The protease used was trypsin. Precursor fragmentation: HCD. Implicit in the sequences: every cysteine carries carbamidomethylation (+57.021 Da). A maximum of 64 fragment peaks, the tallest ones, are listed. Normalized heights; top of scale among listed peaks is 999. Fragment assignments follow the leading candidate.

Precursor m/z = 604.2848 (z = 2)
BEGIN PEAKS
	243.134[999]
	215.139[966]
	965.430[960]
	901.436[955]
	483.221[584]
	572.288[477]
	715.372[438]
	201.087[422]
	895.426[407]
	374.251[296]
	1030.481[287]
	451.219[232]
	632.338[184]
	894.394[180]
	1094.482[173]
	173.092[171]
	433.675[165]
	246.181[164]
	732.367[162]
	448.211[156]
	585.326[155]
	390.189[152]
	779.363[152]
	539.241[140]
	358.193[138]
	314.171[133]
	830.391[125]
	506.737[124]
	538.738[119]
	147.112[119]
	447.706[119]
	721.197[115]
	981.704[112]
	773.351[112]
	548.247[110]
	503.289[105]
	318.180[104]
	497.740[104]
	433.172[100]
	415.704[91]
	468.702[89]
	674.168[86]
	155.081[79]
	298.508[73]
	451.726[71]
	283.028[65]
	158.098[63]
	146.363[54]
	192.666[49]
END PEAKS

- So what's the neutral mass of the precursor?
  1206.555 Da [(m/z − 1.00728) × 2].

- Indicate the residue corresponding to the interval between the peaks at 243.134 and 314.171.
  The residue mass of alanine (A) is 71.037, which matches the gap of 71.037.

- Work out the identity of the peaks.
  {"147.112": "y1+ +K", "374.251": "y3+ +AR", "503.289": "y4+ +E", "632.338": "y5+ +E", "779.363": "y6+ +M[+15.9949]", "390.189": "y6++", "894.394": "y7+ +D", "447.706": "y7++", "965.430": "y8+ +A", "483.221": "y8++", "1094.482": "y9+ +E", "243.134": "b2+ +IE", "314.171": "b3+ +A", "715.372": "y6-CH4SO+", "358.193": "y6-CH4SO++", "415.704": "y7-CH4SO++", "901.436": "y8-CH4SO+", "451.219": "y8-CH4SO++", "1030.481": "y9-CH4SO+", "538.738": "y9-H2O++", "215.139": "a2+", "572.288": "precursor-CH4SO++", "173.092": "int(EA-CO)", "201.087": "int(EA)", "539.241": "y9-H2O++ M+1"}

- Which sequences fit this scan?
  1. IEADM[+15.9949]EEARK (very strong)

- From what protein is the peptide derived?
  Thiol:disulfide interchange protein (AZI86_10155, A0A150WSL8, Bdellovibrio bacteriovorus), residues 214 to 223 (other genes whose proteins hold it: 3).